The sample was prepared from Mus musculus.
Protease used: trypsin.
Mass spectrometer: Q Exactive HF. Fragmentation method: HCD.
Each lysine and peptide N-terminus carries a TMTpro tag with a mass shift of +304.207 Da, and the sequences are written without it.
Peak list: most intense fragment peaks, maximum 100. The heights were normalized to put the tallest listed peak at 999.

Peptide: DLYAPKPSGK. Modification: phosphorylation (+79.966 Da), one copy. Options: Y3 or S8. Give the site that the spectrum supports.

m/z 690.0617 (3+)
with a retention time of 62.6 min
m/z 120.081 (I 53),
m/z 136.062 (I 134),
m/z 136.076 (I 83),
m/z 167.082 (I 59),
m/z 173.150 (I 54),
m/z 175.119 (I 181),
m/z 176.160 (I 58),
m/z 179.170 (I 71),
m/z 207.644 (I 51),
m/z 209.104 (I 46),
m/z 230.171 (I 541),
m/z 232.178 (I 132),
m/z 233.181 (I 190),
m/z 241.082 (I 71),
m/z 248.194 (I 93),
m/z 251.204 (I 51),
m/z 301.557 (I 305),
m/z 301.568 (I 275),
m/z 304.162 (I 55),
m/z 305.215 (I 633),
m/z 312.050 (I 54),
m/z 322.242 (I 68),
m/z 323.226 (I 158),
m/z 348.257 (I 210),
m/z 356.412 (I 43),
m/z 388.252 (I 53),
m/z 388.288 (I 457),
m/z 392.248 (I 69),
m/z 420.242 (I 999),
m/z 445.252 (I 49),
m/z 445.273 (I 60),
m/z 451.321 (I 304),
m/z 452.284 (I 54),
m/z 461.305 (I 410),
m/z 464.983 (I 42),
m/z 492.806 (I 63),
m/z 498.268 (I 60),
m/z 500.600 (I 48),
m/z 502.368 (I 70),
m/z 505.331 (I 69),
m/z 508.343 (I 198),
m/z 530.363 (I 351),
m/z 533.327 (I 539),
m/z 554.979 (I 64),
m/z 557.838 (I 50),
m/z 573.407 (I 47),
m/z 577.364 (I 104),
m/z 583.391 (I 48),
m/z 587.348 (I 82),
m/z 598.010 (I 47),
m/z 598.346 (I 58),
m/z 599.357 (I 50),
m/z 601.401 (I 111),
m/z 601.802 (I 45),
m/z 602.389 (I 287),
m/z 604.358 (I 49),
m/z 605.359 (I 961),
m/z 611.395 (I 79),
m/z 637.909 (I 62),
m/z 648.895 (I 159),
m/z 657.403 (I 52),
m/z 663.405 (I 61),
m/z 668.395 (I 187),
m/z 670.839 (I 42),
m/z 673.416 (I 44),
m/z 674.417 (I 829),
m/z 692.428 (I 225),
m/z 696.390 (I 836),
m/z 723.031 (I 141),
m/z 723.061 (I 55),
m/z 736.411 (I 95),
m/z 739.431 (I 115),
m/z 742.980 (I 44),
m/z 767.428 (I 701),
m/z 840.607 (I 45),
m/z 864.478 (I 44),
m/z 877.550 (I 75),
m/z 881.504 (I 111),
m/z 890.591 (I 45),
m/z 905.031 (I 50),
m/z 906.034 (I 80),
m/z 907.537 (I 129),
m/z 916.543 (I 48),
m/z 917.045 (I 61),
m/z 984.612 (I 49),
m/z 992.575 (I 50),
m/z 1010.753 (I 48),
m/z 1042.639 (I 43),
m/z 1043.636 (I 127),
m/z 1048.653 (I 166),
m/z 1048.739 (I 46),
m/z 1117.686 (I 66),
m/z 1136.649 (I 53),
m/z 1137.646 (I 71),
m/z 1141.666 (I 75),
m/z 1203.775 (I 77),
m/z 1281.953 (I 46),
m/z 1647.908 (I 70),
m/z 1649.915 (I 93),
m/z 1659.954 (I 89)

Ion(s) b6++ at 648.895, b3+ at 696.390 and b4+ at 767.428: match for S8, no match for Y3. The location is S8: DLYAPKPS(ph)GK.

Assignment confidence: 0.99
Fragment assignments:
ion	m/z
b1+	420.242
b3+	696.390
y4-H3PO4+	674.417
b4+	767.428
intact tag	305.215
b2+	533.327
y1+	451.321
y6-H3PO4++	602.389
y2+	508.343
a3+	668.395
b6++	648.895
a4+	739.431
int APK	601.401
y3-H3PO4+	577.364
imm(Y)	136.076
y6-H3PO4+	1203.775
a1+	392.248
a2+	505.331
y7-H3PO4++	637.909
prec-H3PO4+++	657.403
b5+	864.478